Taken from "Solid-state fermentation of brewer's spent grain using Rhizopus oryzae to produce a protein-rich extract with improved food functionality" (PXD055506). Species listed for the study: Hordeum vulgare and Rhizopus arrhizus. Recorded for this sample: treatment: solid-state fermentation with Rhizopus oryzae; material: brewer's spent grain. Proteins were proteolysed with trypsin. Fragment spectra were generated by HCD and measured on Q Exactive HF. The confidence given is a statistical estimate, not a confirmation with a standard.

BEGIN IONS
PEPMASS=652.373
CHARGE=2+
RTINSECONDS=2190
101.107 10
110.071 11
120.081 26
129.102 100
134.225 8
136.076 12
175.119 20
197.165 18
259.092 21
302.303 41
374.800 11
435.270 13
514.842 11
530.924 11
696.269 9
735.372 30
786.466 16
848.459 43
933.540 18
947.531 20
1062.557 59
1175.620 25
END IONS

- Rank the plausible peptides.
  1. KLDVLANDIFR (0.99)

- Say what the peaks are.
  [(1062.557, "y(9)"), (848.459, "y(7)"), (735.372, "y(6)"), (120.081, "imm(F)"), (1175.620, "y(10)"), (175.119, "y(1)"), (947.531, "y(8)"), (435.270, "y(3)"), (101.107, "a(1)")]